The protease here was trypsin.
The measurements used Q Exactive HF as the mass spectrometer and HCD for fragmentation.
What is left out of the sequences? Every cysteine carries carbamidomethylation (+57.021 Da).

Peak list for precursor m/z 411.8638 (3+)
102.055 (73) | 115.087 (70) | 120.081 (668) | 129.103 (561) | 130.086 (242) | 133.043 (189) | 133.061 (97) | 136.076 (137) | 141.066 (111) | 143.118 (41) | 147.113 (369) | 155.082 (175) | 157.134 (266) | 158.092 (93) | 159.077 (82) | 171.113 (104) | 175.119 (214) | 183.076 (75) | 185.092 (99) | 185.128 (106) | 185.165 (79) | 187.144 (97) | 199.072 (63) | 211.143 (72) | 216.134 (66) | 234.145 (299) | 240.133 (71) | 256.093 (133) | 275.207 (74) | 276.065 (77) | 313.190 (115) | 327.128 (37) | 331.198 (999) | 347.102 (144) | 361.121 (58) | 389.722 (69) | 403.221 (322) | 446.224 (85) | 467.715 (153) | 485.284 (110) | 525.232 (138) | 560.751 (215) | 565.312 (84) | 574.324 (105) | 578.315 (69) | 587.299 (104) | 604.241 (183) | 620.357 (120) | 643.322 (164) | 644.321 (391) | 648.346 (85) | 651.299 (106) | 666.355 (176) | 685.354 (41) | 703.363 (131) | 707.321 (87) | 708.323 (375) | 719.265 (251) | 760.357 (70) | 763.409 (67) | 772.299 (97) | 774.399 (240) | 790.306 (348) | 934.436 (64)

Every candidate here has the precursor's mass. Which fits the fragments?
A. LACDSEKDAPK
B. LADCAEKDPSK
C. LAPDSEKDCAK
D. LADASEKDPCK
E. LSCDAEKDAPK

Result: B, LADCAEKDPSK. Looking at matched b and y ions, we get 5 for A, 12 for B, 4 for C, 6 for D and 2 for E.

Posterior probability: 99%
Peak labels: 102.055 -> immonium E; 129.103 -> y1-H2O; 130.086 -> y1-NH3; 133.043 -> immonium C(cam); 147.113 -> y1; 157.134 -> a2; 185.128 -> b2; 216.134 -> y2-H2O; 234.145 -> y2; 313.190 -> y3-H2O; 331.198 -> y3; 347.102 -> int. ADC; 361.121 -> int. CAE; 446.224 -> y4; 467.715 -> y8²⁺; 525.232 -> y9²⁺; 560.751 -> y10²⁺; 574.324 -> y5; 685.354 -> y6-H2O; 703.363 -> y6; 774.399 -> y7; 934.436 -> y8